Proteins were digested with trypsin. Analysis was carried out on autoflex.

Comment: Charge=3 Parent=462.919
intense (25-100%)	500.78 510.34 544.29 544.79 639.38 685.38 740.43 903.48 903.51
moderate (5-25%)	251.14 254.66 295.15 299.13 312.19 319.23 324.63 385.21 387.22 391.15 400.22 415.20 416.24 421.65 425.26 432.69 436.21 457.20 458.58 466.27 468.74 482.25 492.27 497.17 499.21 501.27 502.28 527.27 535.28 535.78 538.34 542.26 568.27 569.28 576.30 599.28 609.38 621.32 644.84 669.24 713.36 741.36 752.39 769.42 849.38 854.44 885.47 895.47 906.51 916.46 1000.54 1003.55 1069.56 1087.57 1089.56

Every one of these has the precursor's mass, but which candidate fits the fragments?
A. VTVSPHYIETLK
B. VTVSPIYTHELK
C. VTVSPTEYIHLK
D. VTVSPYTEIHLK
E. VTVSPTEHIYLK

Candidate D, VTVSPYTEIHLK. For the b and y ions, the match counts are 6 for A, 6 for B, 7 for C, 9 for D and 6 for E.

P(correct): 0.99
Explained peaks: [(740.43, "y6"), (903.48, "y7"), (500.78, "y8^2"), (544.79, "y9^2 13C"), (544.29, "y9^2"), (510.34, "y4"), (639.38, "y5"), (1000.54, "y8"), (885.47, "y7-H2O"), (535.78, "y9-NH3^2"), (466.27, "b5-H2O"), (387.22, "b4"), (1087.57, "y9"), (1069.56, "y9-H2O"), (535.28, "y9-H2O^2")]